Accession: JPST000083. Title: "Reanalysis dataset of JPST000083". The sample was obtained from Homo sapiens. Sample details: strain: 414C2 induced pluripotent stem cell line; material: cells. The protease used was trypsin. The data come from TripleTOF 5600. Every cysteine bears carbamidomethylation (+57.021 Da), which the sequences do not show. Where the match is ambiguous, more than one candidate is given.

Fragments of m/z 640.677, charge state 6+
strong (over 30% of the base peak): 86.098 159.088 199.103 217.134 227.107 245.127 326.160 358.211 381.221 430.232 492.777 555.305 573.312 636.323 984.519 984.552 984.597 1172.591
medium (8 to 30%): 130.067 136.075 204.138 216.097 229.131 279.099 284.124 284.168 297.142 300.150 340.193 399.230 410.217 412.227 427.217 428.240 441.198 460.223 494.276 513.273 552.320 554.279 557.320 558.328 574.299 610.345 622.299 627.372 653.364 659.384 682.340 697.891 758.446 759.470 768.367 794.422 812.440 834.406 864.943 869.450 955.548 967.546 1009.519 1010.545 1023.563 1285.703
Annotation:
204.14: y2 +GK
430.23: y4 +PE
558.33: y5 +K
659.38: y6 +T
758.45: y7 +V
984.55: y9 +PE
492.78: y9^2
216.10: b2 +NT
460.22: b4 +PF
573.31: b5 +L
412.23: y4-H2O
555.31: b5-H2O
284.12: internal PEG
340.19: internal LPE
399.23: internal PSLT
441.20: internal MTHA
86.10: imm. L/I
136.08: imm. Y
Match: NTPFLYDLVMTHALQWPSLTVQWLPEVTKPEGK
Match probability: 0.90
Formula: C180H272N42O49S | Intensity explained: 34% | Bonds covered: 9 of 32 | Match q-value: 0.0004 | Organism: Homo sapiens | Neutral mass: 3838.018 Da | Order not shown by the fragments: N1-T2, P3-F4, Y6-L24, P25-E26, P30-E31, G32-K33